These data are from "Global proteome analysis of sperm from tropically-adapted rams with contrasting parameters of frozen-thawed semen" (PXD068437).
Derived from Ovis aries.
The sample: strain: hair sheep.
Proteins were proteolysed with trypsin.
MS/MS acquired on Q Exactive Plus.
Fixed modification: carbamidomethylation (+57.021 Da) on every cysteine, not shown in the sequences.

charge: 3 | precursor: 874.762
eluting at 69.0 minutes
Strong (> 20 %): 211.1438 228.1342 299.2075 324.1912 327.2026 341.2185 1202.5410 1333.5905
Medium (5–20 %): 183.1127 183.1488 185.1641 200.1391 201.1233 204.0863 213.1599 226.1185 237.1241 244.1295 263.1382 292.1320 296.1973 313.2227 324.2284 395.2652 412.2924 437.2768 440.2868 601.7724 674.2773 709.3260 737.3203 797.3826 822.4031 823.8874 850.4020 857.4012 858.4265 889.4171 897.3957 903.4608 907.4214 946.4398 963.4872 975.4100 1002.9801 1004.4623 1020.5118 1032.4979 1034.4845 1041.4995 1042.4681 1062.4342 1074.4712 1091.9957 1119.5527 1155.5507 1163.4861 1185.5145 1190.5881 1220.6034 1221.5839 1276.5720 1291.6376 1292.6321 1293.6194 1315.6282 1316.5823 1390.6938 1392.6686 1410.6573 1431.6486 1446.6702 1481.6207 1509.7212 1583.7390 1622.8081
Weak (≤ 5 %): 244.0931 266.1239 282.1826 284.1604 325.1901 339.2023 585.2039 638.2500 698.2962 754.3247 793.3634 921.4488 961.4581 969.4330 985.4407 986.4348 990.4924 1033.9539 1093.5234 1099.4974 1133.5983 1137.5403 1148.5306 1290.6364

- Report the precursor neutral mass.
  The value is 2621.264 Da, the product of (m/z − 1.00728) and 3.

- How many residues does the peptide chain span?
  25 residues.

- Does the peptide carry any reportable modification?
  No, none to report.

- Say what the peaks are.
  y2 +LC = 292.1320, y5 +HMN = 674.2773, y8 +VSD = 975.4100, y9 +S = 1062.4342, y10 +T = 1163.4861, y11 +L = 1276.5720, y12 +G = 1333.5905, y13 +L = 1446.6702, y14 +H = 1583.7390, y19^2 = 1042.4681, y20^2 +V = 1091.9957, y21^2 +I = 1148.5306, b3 +VGA = 228.1342, b4 +V = 327.2026, b5 +I = 440.2868, y18-17^2 = 969.4330, y19-17^2 = 1033.9539, a3 = 200.1391, a4 = 299.2075, a5 = 412.2924, internal DGA = 244.0931, internal GAH = 266.1239, internal GAVI = 341.2185

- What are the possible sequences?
  VGAVIVEQDGAHLGLTSVSDHMNLC (near certain)

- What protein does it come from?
  Lipocalin/cytosolic fatty-acid binding domain-containing protein (JEQ12_013376, A0A836A858), residues 167 to 191; the same sequence is also encoded elsewhere (other genes: 1).

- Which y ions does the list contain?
  y2, y5, y8, y9, y10, y11, y12, y13, y14, y19, y20 and y21.

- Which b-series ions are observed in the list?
  b3, b4 and b5.